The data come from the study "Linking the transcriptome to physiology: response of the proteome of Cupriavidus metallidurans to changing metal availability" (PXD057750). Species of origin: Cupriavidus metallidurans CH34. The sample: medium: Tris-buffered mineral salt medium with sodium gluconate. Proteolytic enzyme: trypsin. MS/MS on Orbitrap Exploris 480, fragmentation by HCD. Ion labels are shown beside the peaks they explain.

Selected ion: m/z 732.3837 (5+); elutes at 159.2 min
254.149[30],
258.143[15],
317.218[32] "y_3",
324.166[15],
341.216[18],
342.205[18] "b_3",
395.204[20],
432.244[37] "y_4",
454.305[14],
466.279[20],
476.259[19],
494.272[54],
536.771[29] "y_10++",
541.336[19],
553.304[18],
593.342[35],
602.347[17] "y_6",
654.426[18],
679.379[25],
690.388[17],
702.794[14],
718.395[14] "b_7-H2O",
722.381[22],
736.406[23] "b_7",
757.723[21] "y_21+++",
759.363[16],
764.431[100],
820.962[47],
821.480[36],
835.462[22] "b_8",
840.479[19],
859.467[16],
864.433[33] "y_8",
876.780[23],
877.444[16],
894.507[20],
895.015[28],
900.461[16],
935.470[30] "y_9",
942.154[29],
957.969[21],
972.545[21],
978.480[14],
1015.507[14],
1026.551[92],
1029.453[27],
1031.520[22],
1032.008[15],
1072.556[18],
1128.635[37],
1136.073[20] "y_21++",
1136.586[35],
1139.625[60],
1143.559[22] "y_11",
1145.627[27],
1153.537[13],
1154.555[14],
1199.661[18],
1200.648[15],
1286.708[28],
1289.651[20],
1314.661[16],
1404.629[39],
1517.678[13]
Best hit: IEVVASHVPVGLGEPLFDKLDADIAHAMMGIN(+0.98)AVK, probability 0.90
Theoretical neutral mass: 3656.8946 Da | Mass error: -3.4 ppm | Cleavages seen: 11 of 34 | Protein's organism: Cupriavidus metallidurans | Neutral mass: 3656.882 Da